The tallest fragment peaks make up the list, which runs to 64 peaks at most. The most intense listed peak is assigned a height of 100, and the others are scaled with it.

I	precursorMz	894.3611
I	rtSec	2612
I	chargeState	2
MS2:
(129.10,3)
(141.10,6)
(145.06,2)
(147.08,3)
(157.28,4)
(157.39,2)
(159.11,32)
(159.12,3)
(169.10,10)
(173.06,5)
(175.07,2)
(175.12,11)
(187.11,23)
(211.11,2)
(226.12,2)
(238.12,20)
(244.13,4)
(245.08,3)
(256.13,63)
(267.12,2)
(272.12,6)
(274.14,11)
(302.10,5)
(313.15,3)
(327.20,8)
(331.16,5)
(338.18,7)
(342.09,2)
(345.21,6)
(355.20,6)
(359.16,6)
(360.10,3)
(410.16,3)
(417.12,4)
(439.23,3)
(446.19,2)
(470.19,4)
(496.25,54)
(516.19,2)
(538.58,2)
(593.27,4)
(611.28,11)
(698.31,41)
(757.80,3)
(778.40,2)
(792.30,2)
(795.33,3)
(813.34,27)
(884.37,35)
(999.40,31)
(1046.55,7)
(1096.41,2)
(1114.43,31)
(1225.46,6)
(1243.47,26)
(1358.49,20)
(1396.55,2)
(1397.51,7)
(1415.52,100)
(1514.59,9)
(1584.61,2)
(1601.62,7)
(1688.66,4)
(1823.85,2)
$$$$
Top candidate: VSSVGDEDDADSN(deam)GTYR
Reliability: 99%
PTMs: deamidation on N13
Chemical formula: C70H106N20O35
Calculated mass: 1786.7129 Da
Precursor mass error: -3.0 ppm
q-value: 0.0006
Source protein: SRP54-type proteins GTP-binding domain-containing protein (AXG93_2374s1200, A0A176WI44)
Residues: 165-181
Protein's organism: Marchantia polymorpha
Neutral mass: 1786.708 Da
Fragment annotation:
y1: 175.12
y2: 338.18
y3: 439.23
y4: 496.25
y5: 611.28
y6: 698.31
y7: 813.34
y8: 884.37
y9: 999.40
y10: 1114.43
y11: 1243.47
y12: 1358.49
y13: 1415.52
y14: 1514.59
y14^2: 757.80
y15: 1601.62
y16: 1688.66
b2: 187.11
b3: 274.14
y5-18: 593.27
y7-18: 795.33
y10-18: 1096.41
y11-18: 1225.46
y13-18: 1397.51
y15-18^2: 792.30
b2-18: 169.10
b3-18: 256.13
b4-18: 355.20
a2: 159.11
GD-28 internal: 145.06
SS-28 internal: 147.08
GD internal: 173.06
SS internal: 175.07
SVG-18 internal: 226.12
SVG internal: 244.13
DE internal: 245.08
VGD internal: 272.12
GDE internal: 302.10
SSVG internal: 331.16
DED-18 internal: 342.09
SVGD internal: 359.16
DED internal: 360.10
GDED internal: 417.12

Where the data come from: Organism of origin: Marchantia polymorpha. Protease for the digest: trypsin. These are HCD spectra acquired on Orbitrap Exploris 480.